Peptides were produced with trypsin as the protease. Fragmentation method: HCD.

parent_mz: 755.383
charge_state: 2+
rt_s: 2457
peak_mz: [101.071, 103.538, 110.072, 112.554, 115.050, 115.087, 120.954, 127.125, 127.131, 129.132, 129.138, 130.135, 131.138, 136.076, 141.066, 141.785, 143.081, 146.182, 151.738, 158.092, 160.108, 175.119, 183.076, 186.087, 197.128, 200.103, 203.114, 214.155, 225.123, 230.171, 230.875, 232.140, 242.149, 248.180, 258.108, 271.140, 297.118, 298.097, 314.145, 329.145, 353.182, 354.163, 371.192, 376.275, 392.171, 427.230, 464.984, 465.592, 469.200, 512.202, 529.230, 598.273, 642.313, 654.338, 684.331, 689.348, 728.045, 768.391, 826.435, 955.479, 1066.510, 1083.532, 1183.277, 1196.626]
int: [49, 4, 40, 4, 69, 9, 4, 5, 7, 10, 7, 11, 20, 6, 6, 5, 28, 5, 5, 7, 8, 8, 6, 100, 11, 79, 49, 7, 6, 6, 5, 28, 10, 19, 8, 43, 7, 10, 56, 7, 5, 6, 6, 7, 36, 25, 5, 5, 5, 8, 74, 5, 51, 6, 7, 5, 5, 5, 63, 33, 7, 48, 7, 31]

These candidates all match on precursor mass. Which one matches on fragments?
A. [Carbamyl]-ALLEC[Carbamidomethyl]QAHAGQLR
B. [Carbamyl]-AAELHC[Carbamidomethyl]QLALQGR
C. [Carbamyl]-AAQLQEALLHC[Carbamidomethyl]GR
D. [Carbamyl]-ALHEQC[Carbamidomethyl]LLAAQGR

[Carbamyl]-AAQLQEALLHC[Carbamidomethyl]GR, labeled C. Ion types: b and y; matched: 2 for A, 4 for B, 14 for C and 3 for D.

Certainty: firm, 99%
Peak labels:
101.071,immonium Q
110.072,immonium H
115.050,b1
158.092,a2
175.119,y1
186.087,b2
200.103,AQ internal
214.155,QL-CO internal
232.140,y2
242.149,QL internal
258.108,QE internal
297.118,b3-NH3
298.097,HC[Carbamidomethyl] internal
314.145,b3
329.145,QEA internal
353.182,LQE-H2O internal
371.192,LQE internal
392.171,y3
427.230,b4
512.202,y4-NH3
529.230,y4
642.313,y5
684.331,b6
826.435,y7
955.479,y8
1066.510,y9-NH3
1083.532,y9
1196.626,y10